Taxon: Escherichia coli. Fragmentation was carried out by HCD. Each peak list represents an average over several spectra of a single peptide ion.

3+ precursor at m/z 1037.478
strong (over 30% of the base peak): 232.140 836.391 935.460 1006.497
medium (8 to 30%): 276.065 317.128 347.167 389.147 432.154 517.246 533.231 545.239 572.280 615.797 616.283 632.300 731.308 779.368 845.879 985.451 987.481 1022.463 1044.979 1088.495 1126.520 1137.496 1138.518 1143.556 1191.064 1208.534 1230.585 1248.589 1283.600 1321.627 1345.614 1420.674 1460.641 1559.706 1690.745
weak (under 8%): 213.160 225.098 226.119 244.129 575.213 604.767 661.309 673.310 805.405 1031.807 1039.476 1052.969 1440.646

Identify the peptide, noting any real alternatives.
GVC(cam)DLADKYDALVMVDDSHAVGFVGEN(deam)GR
ID confidence: firm, 99%
Close rivals: none

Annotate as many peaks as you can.
213.160 is int(LV), 225.098 is int(SH), 232.140 is y2, 244.129 is int(DK), 276.065 is int(C(cam)D), 317.128 is b3, 347.167 is y3, 389.147 is int(C(cam)DL), 432.154 is b4, 517.246 is a5, 533.231 is y5, 545.239 is b5, 572.280 is y11(2+), 604.767 is b11(2+), 615.797 is y12(2+), 616.283 is b6, 632.300 is y6, 661.309 is b12(2+), 673.310 is y13(2+), 731.308 is b7, 779.368 is y7, 836.391 is y8, 845.879 is y16(2+), 935.460 is y9, 985.451 is y27(3+), 987.481 is y19(2+), 1006.497 is y10, 1022.463 is b9, 1031.807 is precursor-NH3(3+), 1044.979 is y20(2+), 1052.969 is b19(2+), 1088.495 is b20(2+), 1126.520 is y21(2+), 1137.496 is b10, 1143.556 is y11, 1208.534 is b11, 1230.585 is y12, 1283.600 is y24(2+), 1345.614 is y13, 1420.674 is b13, 1460.641 is y14, 1559.706 is y15, 1690.745 is y16